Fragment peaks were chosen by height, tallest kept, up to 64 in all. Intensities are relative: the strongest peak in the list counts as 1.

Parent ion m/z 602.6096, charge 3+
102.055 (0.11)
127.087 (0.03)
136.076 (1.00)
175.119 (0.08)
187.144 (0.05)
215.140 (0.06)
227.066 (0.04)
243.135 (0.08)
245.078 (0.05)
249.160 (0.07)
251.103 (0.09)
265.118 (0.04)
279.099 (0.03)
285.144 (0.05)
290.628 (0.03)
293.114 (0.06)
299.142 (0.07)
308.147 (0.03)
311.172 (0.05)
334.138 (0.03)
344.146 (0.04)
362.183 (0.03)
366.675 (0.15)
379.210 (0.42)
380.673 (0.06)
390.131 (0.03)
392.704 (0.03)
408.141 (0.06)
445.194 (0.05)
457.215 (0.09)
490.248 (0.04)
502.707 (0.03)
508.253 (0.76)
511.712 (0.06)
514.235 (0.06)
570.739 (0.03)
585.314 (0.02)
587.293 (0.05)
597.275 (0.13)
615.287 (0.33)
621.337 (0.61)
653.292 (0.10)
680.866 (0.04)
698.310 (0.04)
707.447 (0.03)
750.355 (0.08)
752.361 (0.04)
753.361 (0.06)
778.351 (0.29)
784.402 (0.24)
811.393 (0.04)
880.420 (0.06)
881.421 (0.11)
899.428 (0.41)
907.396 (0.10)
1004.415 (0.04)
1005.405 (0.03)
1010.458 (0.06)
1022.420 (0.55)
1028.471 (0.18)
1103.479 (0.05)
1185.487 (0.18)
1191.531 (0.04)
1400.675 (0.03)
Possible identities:
  N(deam)RGQGTYEDYLEGFR (0.80)
  NRGQ(deam)GTYEDYLEGFR (0.20)
Localization is not certain.
Organism: Homo sapiens; Measured neutral mass: 1804.807 Da
Peak labels (first sequence): {"E immonium": 102.055, "Y immonium": 136.076, "y1+": 175.119, "internal LE-CO": 215.140, "internal ED-H2O": 227.066, "internal LE": 243.135, "internal ED": 245.078, "internal DY-CO": 251.103, "internal TY": 265.118, "internal DY": 279.099, "internal YE": 293.114, "b6-H2O++": 299.142, "b6++": 308.147, "y5++": 311.172, "internal EGF": 334.138, "y3-NH3+": 362.183, "y3+": 379.210, "b7-H2O++": 380.673, "internal YED-H2O": 390.131, "y6++": 392.704, "internal YED": 408.141, "b8-H2O++": 445.194, "b4+": 457.215, "b9-H2O++": 502.707, "y4+": 508.253, "b9++": 511.712, "b5+": 514.235, "a6+": 587.293, "b6-H2O+": 597.275, "b6+": 615.287, "y5+": 621.337, "a7+": 750.355, "b7+": 778.351, "y6+": 784.402, "y7-H2O+": 881.421, "y7+": 899.428, "b8+": 907.396, "b9-H2O+": 1004.415, "y8-H2O+": 1010.458, "b9+": 1022.420, "y8+": 1028.471, "b10+": 1185.487, "y9+": 1191.531}

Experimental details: The sample originates from Homo sapiens. Sample conditions: clinical group: histologically normal; time: adult; material: esophagus; extract: basic reversed-phase peptide fractionation; method: basic reversed-phase fractionation, LTQ Orbitrap Velos; fraction: 02. Proteins were subjected to digestion with trypsin. Precursor fragmentation: HCD.